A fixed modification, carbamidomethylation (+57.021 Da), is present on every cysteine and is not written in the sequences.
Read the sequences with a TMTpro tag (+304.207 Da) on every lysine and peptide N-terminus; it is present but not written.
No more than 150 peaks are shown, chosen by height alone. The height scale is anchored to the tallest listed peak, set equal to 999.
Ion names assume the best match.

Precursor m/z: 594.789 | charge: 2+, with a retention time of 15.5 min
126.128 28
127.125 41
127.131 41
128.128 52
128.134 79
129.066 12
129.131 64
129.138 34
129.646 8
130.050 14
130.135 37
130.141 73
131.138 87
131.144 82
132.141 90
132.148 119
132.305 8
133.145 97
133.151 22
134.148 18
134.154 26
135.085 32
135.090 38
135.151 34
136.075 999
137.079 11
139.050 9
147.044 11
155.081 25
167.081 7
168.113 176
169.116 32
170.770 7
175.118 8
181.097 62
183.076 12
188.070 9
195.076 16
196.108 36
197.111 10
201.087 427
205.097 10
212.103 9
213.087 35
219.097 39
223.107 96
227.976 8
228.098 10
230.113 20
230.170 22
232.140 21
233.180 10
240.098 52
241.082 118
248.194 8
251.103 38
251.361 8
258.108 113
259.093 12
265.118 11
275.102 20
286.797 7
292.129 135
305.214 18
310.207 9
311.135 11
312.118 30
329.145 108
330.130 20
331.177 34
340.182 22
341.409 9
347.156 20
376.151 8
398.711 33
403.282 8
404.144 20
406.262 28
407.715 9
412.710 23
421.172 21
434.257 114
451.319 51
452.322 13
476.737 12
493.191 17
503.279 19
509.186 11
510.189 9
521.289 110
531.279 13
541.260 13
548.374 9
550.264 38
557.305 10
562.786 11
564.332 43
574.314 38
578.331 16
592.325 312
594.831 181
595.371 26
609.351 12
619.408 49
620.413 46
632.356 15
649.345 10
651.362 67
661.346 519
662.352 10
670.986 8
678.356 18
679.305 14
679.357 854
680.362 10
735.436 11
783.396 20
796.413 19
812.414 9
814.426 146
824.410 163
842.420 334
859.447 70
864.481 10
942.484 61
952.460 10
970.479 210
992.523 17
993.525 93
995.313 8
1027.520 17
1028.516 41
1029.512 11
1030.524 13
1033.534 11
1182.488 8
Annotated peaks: y2 at 219.10 | y3 at 347.16 | b1 at 434.26 | b2 at 521.29 | b3 at 592.33 | b4 at 679.36 | b5 at 842.42 | b6 at 970.48 | y2-H2O at 201.09 | y3-H2O at 329.15 | y3-NH3 at 330.13 | y4-NH3 at 493.19 | b2-H2O at 503.28 | b3-H2O at 574.31 | b4-H2O at 661.35 | b5-H2O at 824.41 | b6-H2O at 952.46 | a1 at 406.26 | a3 at 564.33 | a4 at 651.36 | a5 at 814.43 | a6 at 942.48 | int SY-CO at 223.11 | int QE-CO at 230.11 | int QE-H2O at 240.10 | int SY at 251.10 | int QE at 258.11 | int YQ at 292.13 | int YQE at 421.17 | immonium Y at 136.08 | cleaved tag at 305.21 | reporter at 126.13 | reporter at 127.13 | reporter at 127.13 | reporter at 128.13 | reporter at 128.13 | reporter at 129.13 | reporter at 129.14 | reporter at 130.14 | reporter at 130.14 | reporter at 131.14 | reporter at 131.14 | reporter at 132.14 | reporter at 132.15 | reporter at 133.15 | reporter at 133.15 | reporter at 134.15 | reporter at 134.15 | reporter at 135.15 | immonium Y isotope at 137.08 | b4-H2O isotope at 662.35 | b4 isotope at 680.36
Candidate: ESASYQEA 0.99
Molecular formula: C44[13C]7H78N10[15N]2O20
Calculated mass: 1187.5631 Da
Matched intensity: 76%
Bonds covered: 6 of 7
Protein match: Glial fibrillary acidic protein (Gfap, P03995)
Residues: 317-324
Neutral mass: 1187.563 Da
Peptide ends: one end was not made by the enzyme

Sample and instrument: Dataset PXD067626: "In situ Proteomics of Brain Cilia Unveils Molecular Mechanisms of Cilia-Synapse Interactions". Organism: Mus musculus. Sample details: extract: streptavidin-enriched biotinylated proteins; fraction: fraction 1. The digesting enzyme was trypsin. Fragmentation was carried out by HCD.